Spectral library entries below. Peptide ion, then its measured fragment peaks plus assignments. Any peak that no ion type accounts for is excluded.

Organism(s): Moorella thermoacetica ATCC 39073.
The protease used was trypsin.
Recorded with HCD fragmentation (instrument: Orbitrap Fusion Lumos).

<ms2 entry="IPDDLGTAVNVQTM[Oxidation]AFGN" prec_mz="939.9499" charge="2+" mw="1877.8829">
<masses>120.08 133.06 190.08 320.13 328.12 337.15 408.19 441.20 783.39 864.44 882.46 996.51 1095.59 1307.66</masses>
<heights>999 661 706 852 928 474 414 990 527 370 807 719 764 452</heights>
<label>"immonium F" "y1" "y2" "y3-NH3" "internal PDD" "y3" "y4" "b4" "b8" "b9-H2O" "b9" "b10" "b11" "b13-NH3"</label>
</ms2>
P(correct): 99%

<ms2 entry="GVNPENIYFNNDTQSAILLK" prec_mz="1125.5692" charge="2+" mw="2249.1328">
<masses>129.10 136.08 147.11 212.10 227.10 228.13 260.20 271.14 341.15 373.28 454.23 594.25 644.44 707.34 724.36 873.54 1102.61 1216.65 1363.71 1526.79</masses>
<heights>355 224 194 143 278 133 299 194 999 315 346 358 269 307 181 209 190 323 489 628</heights>
<label>"a2" "immonium Y" "y1" "internal NP" "internal PE" "internal NI" "y2" "b3" "internal NPE" "y3" "internal PENI" "b6-NH3" "y6" "b7-NH3" "b7" "y8" "y10" "y11" "y12" "y13"</label>
</ms2>
P(correct): 99%